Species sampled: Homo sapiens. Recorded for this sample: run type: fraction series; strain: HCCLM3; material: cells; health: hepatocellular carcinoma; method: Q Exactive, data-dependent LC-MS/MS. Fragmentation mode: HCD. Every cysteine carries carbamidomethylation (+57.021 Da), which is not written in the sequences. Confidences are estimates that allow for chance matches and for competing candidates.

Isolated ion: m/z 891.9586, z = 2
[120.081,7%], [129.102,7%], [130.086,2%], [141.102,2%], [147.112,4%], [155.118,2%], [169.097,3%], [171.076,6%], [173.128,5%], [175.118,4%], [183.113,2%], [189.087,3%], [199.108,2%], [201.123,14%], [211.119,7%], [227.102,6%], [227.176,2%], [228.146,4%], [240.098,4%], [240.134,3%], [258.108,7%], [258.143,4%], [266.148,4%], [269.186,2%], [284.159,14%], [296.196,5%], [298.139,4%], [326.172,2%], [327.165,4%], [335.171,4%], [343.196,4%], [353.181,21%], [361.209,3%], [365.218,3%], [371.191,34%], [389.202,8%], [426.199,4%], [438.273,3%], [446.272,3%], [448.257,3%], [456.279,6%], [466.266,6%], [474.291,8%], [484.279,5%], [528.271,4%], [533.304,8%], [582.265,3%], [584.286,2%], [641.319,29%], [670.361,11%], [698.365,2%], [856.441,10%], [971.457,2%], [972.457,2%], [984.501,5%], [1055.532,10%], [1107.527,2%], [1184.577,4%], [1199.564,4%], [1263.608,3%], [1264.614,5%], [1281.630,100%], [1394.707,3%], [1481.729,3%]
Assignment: LSTSIPEAQWHSSLAR
ID confidence: very high, 99%
Could also be: none close
Modified residues: none | Precursor error: -1.9 ppm | Cleavages seen: 11 of 15 | Organism: Homo sapiens | Order not fixed by the main ion series: L1-S2, T3-S4, S13-A15
What each peak is:
[120.081,7%] = unknown, [129.102,7%] = unknown, [130.086,2%] = unknown, [141.102,2%] = unknown, [147.112,4%] = unknown, [155.118,2%] = unknown, [169.097,3%] = unknown, [171.076,6%] = int(ST-H2O), [173.128,5%] = a2, [175.118,4%] = y1, [183.113,2%] = b2-H2O, [189.087,3%] = int(ST), [199.108,2%] = int(PE-CO), [201.123,14%] = b2, [211.119,7%] = unknown, [227.102,6%] = int(PE), [227.176,2%] = unknown, [228.146,4%] = y2-H2O, [240.098,4%] = unknown, [240.134,3%] = unknown, [258.108,7%] = unknown, [258.143,4%] = unknown, [266.148,4%] = unknown, [269.186,2%] = unknown, [284.159,14%] = b3-H2O, [296.196,5%] = unknown, [298.139,4%] = int(PEA), [326.172,2%] = unknown, [327.165,4%] = unknown, [335.171,4%] = unknown, [343.196,4%] = unknown, [353.181,21%] = unknown, [361.209,3%] = a4, [365.218,3%] = unknown, [371.191,34%] = b4-H2O, [389.202,8%] = b4, [426.199,4%] = int(PEAQ), [438.273,3%] = unknown, [446.272,3%] = y4, [448.257,3%] = unknown, [456.279,6%] = unknown, [466.266,6%] = unknown, [474.291,8%] = unknown, [484.279,5%] = b5-H2O, [528.271,4%] = y9 2+, [533.304,8%] = y5, [582.265,3%] = unknown, [584.286,2%] = unknown, [641.319,29%] = y11 2+, [670.361,11%] = y6, [698.365,2%] = unknown, [856.441,10%] = y7, [971.457,2%] = unknown, [972.457,2%] = unknown, [984.501,5%] = y8, [1055.532,10%] = y9, [1107.527,2%] = unknown, [1184.577,4%] = y10, [1199.564,4%] = unknown, [1263.608,3%] = unknown, [1264.614,5%] = y11-NH3, [1281.630,100%] = y11, [1394.707,3%] = y12, [1481.729,3%] = unknown